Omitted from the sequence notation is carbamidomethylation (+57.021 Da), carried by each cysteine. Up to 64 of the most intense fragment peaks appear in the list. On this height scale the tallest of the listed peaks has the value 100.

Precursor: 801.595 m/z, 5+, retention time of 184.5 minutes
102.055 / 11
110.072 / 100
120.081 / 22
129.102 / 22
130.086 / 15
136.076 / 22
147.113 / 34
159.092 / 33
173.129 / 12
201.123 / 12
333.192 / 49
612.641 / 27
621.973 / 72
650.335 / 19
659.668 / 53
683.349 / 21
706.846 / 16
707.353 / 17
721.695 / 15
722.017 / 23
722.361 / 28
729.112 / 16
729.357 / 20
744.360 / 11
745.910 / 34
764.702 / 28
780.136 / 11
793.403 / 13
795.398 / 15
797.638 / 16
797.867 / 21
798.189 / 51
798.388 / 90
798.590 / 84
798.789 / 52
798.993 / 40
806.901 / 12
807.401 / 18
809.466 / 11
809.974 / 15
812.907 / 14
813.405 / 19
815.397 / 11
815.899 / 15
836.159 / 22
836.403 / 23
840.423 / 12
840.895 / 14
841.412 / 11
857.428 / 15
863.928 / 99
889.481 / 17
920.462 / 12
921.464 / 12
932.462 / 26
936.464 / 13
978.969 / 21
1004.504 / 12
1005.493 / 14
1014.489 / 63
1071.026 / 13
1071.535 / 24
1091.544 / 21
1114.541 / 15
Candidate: ARDTGNIGQERVDTVNHLADELINSGHSDAATIAEWK, 0.90
Elemental formula: C168H267N53O61 | Theoretical neutral mass: 4002.9420 Da | Bonds covered: 13 of 36 | Protein match: Spectrin beta chain, non-erythrocytic 1 (SPTBN1, Q01082) | Taxon: Homo sapiens | Residues whose order the peaks leave open: A1-D13, T14-V15, L22-H27, A30-E35
Explained peaks:
m/z 147.113: y1
m/z 333.192: y2
m/z 889.481: y8
m/z 1004.504: y9
m/z 1091.544: y10
m/z 921.464: y17^2
m/z 978.969: y18^2
m/z 1014.489: y19^2
m/z 1071.026: y20^2
m/z 706.846: b13^2
m/z 806.901: b15^2
m/z 863.928: b16^2
m/z 932.462: b17^2
m/z 621.973: b17^3
m/z 659.668: b18^3
m/z 683.349: b19^3
m/z 721.695: b20^3
m/z 764.702: b21^3
m/z 129.102: y1-18
m/z 130.086: y1-17
m/z 1005.493: y19-18^2
m/z 798.388: b15-17^2
m/z 798.189: parent-17^5
m/z 173.129: int. TV-28
m/z 201.123: int. TV
m/z 102.055: Imm-E
m/z 110.072: Imm-H
m/z 159.092: Imm-W
m/z 707.353: b13^2 isotope
m/z 807.401: b15^2 isotope
m/z 1071.535: y20^2 isotope

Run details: The sample analysed here came from Homo sapiens. Sample details: method: Q Exactive, LC-MS/MS. Method used for fragmentation: HCD.